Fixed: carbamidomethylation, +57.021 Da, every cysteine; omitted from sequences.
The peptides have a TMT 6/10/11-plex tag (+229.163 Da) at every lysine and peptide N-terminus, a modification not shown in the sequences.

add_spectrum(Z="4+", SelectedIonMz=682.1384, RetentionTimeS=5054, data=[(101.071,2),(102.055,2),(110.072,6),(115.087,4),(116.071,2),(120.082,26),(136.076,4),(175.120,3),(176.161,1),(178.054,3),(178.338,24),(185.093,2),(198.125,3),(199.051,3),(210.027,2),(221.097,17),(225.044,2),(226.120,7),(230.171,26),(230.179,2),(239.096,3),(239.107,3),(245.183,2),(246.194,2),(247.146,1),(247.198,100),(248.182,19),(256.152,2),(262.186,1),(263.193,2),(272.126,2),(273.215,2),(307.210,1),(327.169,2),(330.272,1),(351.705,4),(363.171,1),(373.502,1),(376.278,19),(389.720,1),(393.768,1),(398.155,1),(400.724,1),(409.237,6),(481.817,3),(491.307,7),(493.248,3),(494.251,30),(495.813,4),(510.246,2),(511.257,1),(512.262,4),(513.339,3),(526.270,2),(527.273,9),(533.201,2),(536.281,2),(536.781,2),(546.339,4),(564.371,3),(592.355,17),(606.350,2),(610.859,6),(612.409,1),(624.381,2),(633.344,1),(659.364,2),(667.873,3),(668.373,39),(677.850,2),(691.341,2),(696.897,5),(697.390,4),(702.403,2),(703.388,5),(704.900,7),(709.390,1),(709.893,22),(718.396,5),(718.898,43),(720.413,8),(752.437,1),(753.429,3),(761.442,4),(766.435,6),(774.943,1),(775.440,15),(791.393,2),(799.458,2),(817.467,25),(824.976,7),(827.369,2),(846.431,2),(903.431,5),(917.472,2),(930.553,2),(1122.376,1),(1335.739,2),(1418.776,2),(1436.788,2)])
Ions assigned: 376.278 is y1, 491.307 is y2, 592.355 is y3, 720.413 is y4, 817.467 is y5, 409.237 is y5(2+), 930.553 is y6, 753.429 is y11(2+), 393.768 is b3(2+), 495.813 is b5(2+), 546.339 is b6(2+), 610.859 is b7(2+), 1335.739 is b8, 668.373 is b8(2+), 1436.788 is b9, 718.898 is b9(2+), 775.440 is b10(2+), 824.976 is b11(2+), 702.403 is y4-18, 703.388 is y4-17, 351.705 is y4-18(2+), 799.458 is y5-18, 400.724 is y5-17(2+), 659.364 is b8-18(2+), 1418.776 is b9-18, 709.893 is b9-18(2+), 766.435 is b10-18(2+), 198.125 is int PQ-28, 226.120 is int PQ, 247.146 is int VF, 327.169 is int PQT, 101.071 is imm(Q), 102.055 is imm(E), 120.082 is imm(F), 230.171 is cleaved tag
Top hit: KAQGFTEDTIVFLPQTDK
Conf.: 0.99
Mods: only the fixed ones
Precursor mass error: -2.3 ppm
Share of listed intensity explained: 49%
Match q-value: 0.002
Precursor neutral mass: 2724.524 Da
Termini: one end was not made by the enzyme
Stretches of unproven order: K1-Q3, G4-F5

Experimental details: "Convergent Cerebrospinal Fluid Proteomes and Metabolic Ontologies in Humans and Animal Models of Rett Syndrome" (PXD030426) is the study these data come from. Species listed for the study: Homo sapiens and Rattus norvegicus. Proteolysis was carried out with trypsin. The mass spectrometer used was Orbitrap Fusion Lumos, with HCD as the fragmentation method.